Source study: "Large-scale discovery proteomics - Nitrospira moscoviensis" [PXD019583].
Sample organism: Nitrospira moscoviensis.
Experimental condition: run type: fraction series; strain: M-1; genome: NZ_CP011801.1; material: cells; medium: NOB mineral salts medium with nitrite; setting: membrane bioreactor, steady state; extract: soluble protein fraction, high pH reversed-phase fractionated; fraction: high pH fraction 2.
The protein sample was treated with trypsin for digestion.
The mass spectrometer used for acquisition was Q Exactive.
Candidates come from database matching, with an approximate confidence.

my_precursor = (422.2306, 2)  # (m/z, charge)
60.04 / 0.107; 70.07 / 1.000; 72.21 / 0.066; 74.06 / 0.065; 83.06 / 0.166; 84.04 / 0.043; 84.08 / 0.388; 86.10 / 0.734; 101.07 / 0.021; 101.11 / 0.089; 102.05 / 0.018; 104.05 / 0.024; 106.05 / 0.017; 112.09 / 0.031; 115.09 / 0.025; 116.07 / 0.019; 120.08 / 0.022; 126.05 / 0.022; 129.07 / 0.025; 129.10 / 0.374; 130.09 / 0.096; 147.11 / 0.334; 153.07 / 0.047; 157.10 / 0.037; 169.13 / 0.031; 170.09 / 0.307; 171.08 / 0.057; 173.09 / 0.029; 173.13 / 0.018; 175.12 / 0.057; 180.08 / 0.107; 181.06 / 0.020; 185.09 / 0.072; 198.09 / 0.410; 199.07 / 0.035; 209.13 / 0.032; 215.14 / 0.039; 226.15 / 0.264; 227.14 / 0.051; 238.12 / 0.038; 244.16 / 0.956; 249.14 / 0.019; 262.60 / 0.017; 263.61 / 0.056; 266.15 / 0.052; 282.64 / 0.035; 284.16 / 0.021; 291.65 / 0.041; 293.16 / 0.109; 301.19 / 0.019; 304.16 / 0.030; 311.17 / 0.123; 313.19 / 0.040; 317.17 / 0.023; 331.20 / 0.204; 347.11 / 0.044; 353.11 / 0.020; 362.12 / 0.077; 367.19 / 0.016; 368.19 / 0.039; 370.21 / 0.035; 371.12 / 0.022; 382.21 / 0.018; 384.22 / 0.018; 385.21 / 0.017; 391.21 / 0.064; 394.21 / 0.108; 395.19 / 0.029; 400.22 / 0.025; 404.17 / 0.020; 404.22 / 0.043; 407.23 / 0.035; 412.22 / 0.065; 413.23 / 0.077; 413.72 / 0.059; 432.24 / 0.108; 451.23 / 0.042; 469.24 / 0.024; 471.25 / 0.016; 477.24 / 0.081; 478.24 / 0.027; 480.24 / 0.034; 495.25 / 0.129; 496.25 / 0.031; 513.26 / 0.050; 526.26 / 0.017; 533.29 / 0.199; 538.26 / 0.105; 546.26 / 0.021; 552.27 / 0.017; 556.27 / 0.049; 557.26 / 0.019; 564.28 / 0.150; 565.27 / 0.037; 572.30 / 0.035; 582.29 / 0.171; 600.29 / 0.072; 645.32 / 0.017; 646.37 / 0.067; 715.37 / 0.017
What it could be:
1) QS[-18.0106]LTTSPK | 90%
Calculated mass: 842.4498 Da
Precursor error: -3.7 ppm
Intensity explained: 76%
Backbone bonds with an ion: 6 of 7
Protein: Uncharacterized protein (NITMOv2_4475, A0A0K2GIZ3)
Protein's organism: Nitrospira moscoviensis
Neutral mass: 842.447 Da
Peak labels:
* 60.04 = imm. S
* 70.07 = imm. P
* 74.06 = imm. T
* 84.04 = imm. Q-NH3
* 84.08 = imm. K-NH3
* 86.10 = imm. L/I
* 101.07 = a1
* 101.11 = imm. K
* 129.10 = y1-H2O
* 130.09 = y1-NH3
* 147.11 = y1
* 157.10 = int. SP-CO
* 170.09 = a2
* 180.08 = b2-H2O
* 181.06 = b2-NH3
* 185.09 = int. SP
* 198.09 = b2
* 215.14 = int. LT
* 226.15 = y2-H2O
* 227.14 = y2-NH3
* 244.16 = y2
* 266.15 = int. S[-18.0106]LT-H2O
* 284.16 = int. S[-18.0106]LT
* 293.16 = b3-H2O
* 311.17 = b3
* 313.19 = y3-H2O
* 331.20 = y3
* 384.22 = a4
* 385.21 = int. S[-18.0106]LTT
* 394.21 = b4-H2O
* 395.19 = b4-NH3
* 412.22 = b4
* 413.23 = prec-H2O²⁺
* 432.24 = y4
* 495.25 = b5-H2O
* 513.26 = b5
* 533.29 = y5
* 572.30 = a6
* 582.29 = b6-H2O
* 600.29 = b6
* 646.37 = y6